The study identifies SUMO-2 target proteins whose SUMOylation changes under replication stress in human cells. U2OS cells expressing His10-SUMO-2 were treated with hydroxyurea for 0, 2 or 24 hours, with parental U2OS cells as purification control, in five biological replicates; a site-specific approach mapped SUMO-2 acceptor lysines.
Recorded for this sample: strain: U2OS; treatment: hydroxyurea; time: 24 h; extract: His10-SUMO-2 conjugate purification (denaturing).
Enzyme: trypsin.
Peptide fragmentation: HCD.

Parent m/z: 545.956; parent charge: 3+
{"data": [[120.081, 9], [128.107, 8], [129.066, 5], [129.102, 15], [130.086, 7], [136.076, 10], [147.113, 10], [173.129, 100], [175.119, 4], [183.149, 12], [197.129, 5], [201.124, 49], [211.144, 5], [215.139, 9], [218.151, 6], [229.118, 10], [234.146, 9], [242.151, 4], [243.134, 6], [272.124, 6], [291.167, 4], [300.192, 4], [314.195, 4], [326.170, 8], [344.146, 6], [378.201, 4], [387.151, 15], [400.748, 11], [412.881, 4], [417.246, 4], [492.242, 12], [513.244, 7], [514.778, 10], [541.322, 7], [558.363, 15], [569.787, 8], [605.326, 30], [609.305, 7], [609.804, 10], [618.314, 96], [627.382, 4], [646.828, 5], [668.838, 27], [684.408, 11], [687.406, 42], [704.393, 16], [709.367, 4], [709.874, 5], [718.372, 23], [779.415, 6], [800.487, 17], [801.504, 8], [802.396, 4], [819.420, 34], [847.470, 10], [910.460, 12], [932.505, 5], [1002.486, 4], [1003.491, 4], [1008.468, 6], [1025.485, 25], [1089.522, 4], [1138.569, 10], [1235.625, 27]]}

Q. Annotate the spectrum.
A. 120.081 [imm F] | 129.102 [y1-H2O] | 130.086 [y1-NH3] | 147.113 [y1] | 173.129 [a2] | 183.149 [internal-PL-CO] | 201.124 [b2] | 211.144 [internal-PL] | 229.118 [internal-LD] | 234.146 [y2] | 300.192 [b3] | 326.170 [internal-PLD] | 492.242 [y4-NH3] | 513.244 [y8^2+] | 569.787 [y9^2+] | 609.305 [y10-H2O^2+] | 609.804 [y10-NH3^2+] | 618.314 [y10^2+] | 668.838 [y11^2+] | 709.367 [y12-H2O^2+] | 709.874 [y12-H2O^2+ M+1] | 718.372 [y12^2+] | 779.415 [y6] | 910.460 [y7] | 1025.485 [y8] | 1138.569 [y9] | 1235.625 [y10]

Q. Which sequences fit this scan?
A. TVVTPLDMNRFQSK
Certainty: 99%